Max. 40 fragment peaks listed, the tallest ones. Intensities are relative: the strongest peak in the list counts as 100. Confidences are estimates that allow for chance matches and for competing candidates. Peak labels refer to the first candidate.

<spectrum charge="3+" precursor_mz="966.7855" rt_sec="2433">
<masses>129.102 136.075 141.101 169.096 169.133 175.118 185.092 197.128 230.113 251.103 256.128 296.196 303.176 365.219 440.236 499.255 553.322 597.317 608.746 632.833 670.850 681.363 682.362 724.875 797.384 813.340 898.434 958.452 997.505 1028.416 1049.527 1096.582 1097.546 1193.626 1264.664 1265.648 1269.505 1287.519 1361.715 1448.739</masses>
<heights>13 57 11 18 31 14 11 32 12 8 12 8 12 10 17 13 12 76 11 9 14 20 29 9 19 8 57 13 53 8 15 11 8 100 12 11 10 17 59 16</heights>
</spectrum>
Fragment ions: 129.102 (a2); 136.075 (imm Y); 141.101 (PA-CO internal); 169.096 (PA internal); 169.133 (PV-CO internal); 175.118 (y1); 185.092 (SP internal); 197.128 (PV internal); 251.103 (YS internal); 256.128 (TGP internal); 296.196 (PVV internal); 303.176 (y2); 365.219 (PAPV internal); 440.236 (y3); 499.255 (y8 2+); 553.322 (y4); 597.317 (y10 2+); 632.833 (y11 2+); 681.363 (y12 2+); 682.362 (y5); 724.875 (y13 2+); 797.384 (y6); 813.340 (b9); 898.434 (y7); 997.505 (y8); 1028.416 (b12); 1096.582 (y9); 1193.626 (y10); 1264.664 (y11); 1269.505 (b15-H2O); 1287.519 (b15); 1361.715 (y12); 1448.739 (y13)
Suggested sequence: VGDGDTGPNTGGMGAYSPAPVVTDEIHQR [confident]
Modified residues: none
Elemental formula: C121H188N36O45S
Precursor mass error: +3.3 ppm
Bonds covered: 16 of 28
Stretches of unproven order: V1-N9, T10-G12, M13-A15

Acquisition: Enzyme: trypsin. Which instrument? Q Exactive HF.